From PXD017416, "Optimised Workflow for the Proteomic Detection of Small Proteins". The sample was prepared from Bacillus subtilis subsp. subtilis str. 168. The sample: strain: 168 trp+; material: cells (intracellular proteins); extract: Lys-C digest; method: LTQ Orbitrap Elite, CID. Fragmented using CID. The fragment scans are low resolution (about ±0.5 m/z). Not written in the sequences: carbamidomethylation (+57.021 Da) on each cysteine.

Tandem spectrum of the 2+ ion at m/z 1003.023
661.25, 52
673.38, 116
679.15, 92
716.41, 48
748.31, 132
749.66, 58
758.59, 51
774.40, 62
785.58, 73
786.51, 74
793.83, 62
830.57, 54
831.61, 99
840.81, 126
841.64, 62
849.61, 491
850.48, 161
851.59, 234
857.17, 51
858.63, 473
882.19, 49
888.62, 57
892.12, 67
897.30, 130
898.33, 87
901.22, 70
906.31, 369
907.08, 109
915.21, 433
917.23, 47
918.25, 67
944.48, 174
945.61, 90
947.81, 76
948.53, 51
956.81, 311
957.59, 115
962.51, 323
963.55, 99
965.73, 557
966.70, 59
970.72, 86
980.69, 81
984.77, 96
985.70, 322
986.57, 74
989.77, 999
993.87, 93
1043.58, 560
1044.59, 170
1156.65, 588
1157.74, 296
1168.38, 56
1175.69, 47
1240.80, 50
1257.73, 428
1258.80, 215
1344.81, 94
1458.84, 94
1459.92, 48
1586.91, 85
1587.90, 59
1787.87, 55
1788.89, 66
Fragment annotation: 661.25 y7, 716.41 b6, 748.31 y8, 830.57 b7, 849.61 y9 or b16-H2O++, 858.63 b16++, 915.21 b17++, 944.48 b8, 945.61 b8 isotope, 962.51 y10, 963.55 y10 isotope, 965.73 b18++, 993.87 prec-H2O++, 1043.58 b9, 1044.59 b9 isotope, 1156.65 b10, 1157.74 b10 isotope, 1175.69 y12, 1240.80 b11-NH3, 1257.73 b11, 1258.80 b11 isotope, 1344.81 b12, 1458.84 b13, 1459.92 b13 isotope, 1586.91 b15, 1587.90 b15 isotope
Top candidate: AVIERFNNVLTSNGAEITG
Confidence in the match: 99%
Calculated mass: 2004.0276 Da
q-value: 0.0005
Protein match: Small ribosomal subunit protein bS6 (rpsF, P21468)
Order not shown by the fragments: A1-F6, G14-A15